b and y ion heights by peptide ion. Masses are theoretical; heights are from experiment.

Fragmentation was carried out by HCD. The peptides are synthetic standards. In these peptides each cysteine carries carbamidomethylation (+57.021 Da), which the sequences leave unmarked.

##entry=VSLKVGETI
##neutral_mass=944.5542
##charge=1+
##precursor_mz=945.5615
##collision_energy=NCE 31
187.108	7 "b2";
233.150	3 "y2";
300.192	8 "b3";
428.287	50 "b4";
518.282	7 "y5";
527.355	100 "b5";
584.377	25 "b6";
646.377	33 "y6";
713.419	38 "b7";
759.461	12 "y7";
814.467	19 "b8";
846.493	8 "y8"
$$$$

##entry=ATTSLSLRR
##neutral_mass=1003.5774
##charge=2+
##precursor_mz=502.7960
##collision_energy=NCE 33
173.092	40 "b2";
175.119	100 "y1";
266.172	4 "y4(2+)";
274.140	1 "b3";
322.714	8 "y5(2+)";
331.220	4 "y2";
361.172	6 "b4";
366.230	17 "y6(2+)";
416.754	61 "y7(2+)";
444.304	7 "y3";
467.277	53 "y8(2+)";
474.256	4 "b5";
531.336	27 "y4";
644.420	12 "y5";
731.452	21 "y6";
830.473	33 "b8";
832.500	20 "y7"
$$$$

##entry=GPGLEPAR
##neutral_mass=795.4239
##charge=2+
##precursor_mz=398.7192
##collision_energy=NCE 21
155.081	33 "b2";
175.119	4 "y1";
212.103	24 "b3";
321.682	1 "y6(2+)";
325.187	22 "b4";
343.209	68 "y3";
370.208	58 "y7(2+)";
454.230	19 "b5";
472.251	92 "y4";
585.336	20 "y5";
642.357	100 "y6"
$$$$

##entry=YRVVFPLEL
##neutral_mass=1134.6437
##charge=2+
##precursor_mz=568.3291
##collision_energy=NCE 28
132.102	18 "y1";
261.145	12 "y2";
320.172	2 "b2";
333.192	6 "b5(2+)";
374.229	1 "y3";
381.719	47 "b6(2+)";
419.240	1 "b3";
438.261	7 "b7(2+)";
471.281	18 "y4";
502.782	12 "b8(2+)";
518.309	16 "b4";
618.350	6 "y5";
665.377	100 "b5";
762.430	2 "b6";
875.514	82 "b7";
1004.556	34 "b8"
$$$$

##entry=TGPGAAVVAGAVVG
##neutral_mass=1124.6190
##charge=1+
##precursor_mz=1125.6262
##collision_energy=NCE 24
384.188	2 "b5";
455.225	6 "b6";
554.293	24 "b7";
572.340	5 "y7";
653.362	39 "b8";
671.409	3 "y8";
724.399	31 "b9";
781.420	13 "b10";
852.457	58 "b11";
951.526	100 "b12";
967.557	6 "y12";
1050.594	66 "b13"
$$$$

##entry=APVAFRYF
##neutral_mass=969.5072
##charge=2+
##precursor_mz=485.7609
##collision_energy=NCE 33
166.086	12 "y1";
169.097	25 "b2";
268.166	8 "b3";
329.150	3 "y2";
450.242	17 "y7(2+)";
485.251	100 "y3";
632.319	21 "y4";
642.372	1 "b6";
703.356	92 "y5";
802.425	65 "y6";
899.477	11 "y7"
$$$$